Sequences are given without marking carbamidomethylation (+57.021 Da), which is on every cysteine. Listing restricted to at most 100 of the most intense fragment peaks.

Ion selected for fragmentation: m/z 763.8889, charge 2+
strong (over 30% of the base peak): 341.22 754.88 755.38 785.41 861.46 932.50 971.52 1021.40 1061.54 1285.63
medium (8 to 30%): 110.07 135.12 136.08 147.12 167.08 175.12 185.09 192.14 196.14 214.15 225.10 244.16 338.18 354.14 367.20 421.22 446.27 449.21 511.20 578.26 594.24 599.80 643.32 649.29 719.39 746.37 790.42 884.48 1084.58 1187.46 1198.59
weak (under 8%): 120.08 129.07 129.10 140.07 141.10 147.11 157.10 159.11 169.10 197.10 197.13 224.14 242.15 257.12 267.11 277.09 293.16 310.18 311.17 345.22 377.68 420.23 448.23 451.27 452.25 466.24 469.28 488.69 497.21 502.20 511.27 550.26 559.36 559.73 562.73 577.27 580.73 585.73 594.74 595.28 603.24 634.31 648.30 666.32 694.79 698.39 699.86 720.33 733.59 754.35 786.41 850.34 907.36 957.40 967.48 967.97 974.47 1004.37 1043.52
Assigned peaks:
175.12,y1 +R
345.22,y3 +GL
446.27,y4 +T
559.36,y5 +I
719.39,y6 +C
790.42,y7 +A
861.46,y8 +A
932.50,y9 +A
1061.54,y10 +E
1198.59,y11 +H
599.80,y11^2
1285.63,y12 +S
643.32,y12^2
699.86,y13^2 +I
242.15,b2 +QI
466.24,b4 +SH
595.28,b5 +E
666.32,b6 +A
1043.52,y10-H2O
634.31,y12-H2O^2
224.14,b2-H2O
311.17,b3-H2O
448.23,b4-H2O
449.21,b4-NH3
577.27,b5-H2O
578.26,b5-NH3
648.30,b6-H2O
649.29,b6-NH3
720.33,b7-NH3
214.15,a2
754.88,parent-H2O^2
755.38,parent-NH3^2
197.10,internal-SH-CO
225.10,internal-SH
267.11,internal-HE
338.18,internal-ISH
354.14,internal-SHE
110.07,imm H
Assignment: QISHEAAACITGLR
Certainty: confident
Next best: none
Elemental formula: C63H107N21O21S
Calculated mass: 1525.7671 Da
Precursor mass error: -2.5 ppm
Bonds covered: 12 of 13
Protein: ATP-dependent RNA helicase A (DHX9, Q08211)
Residues: 1091-1104
Observed mass: 1525.763 Da
Stretches of unproven order: G12-L13

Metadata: Organism(s): Homo sapiens. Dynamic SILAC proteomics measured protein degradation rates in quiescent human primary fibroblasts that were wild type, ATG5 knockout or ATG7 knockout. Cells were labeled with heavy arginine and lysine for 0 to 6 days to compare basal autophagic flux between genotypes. Recorded for this sample: strain: HCA2-hTert; material: primary fibroblasts; genotype: ATG7 knockout; treatment: heavy SILAC labeling (13C6 Arg, 13C6 Lys); time: 2 days of labeling; medium: SILAC MEM with 15% dialyzed FBS; setting: confluent quiescent culture. Acquired with HCD fragmentation.